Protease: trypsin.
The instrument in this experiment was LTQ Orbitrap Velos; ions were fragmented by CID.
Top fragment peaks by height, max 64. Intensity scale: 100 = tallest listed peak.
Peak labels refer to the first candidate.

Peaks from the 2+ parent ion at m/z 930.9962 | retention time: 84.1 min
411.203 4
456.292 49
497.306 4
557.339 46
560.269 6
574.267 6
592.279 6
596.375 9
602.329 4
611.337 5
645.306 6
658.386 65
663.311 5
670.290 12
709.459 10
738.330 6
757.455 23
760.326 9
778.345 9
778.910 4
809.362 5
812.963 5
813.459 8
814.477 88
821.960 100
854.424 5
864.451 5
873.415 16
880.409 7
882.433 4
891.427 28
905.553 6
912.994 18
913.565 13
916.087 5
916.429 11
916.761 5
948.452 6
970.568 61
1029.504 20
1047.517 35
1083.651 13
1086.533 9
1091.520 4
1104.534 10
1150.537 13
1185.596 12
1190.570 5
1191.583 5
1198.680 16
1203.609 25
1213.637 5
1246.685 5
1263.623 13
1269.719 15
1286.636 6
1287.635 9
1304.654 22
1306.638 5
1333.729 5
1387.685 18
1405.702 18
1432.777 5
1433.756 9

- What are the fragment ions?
  y4	456.292
y5	557.339
y6	658.386
y7	757.455
y8	814.477
y10	970.568
y11	1083.651
y12	1198.680
y13	1269.719
y14	1432.777
y16²⁺	821.960
b5	592.279
b6	663.311
b7	778.345
b8	891.427
b9	948.452
b10	1047.517
b11	1104.534
b12	1203.609
b13	1304.654
b14	1405.702
y16-H2O²⁺	812.963
b4-H2O	411.203
b5-H2O	574.267
b6-H2O	645.306
b7-H2O	760.326
b8-H2O	873.415
b10-H2O	1029.504
b11-H2O	1086.533
b12-H2O	1185.596
b13-H2O	1286.636
b14-H2O	1387.685
int(PLYAD)	560.269
y16-H2O²⁺ isotope	813.459
b13-H2O isotope	1287.635

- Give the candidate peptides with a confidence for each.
  * SMPLYADIGVGVTTPLAR: firm, 99%

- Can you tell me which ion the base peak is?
  It is y16²⁺ at m/z 821.960: the last 16 residues (PLYADIGVGVTTPLAR), charge 2+.

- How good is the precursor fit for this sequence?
  Since the calculated m/z is 930.9980, the error works out to -2.0 ppm.

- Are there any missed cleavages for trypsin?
  None.

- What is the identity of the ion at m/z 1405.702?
  The signal at m/z 1405.702 corresponds to b14, namely the first 14 residues (SMPLYADIGVGVTT), charge 1+.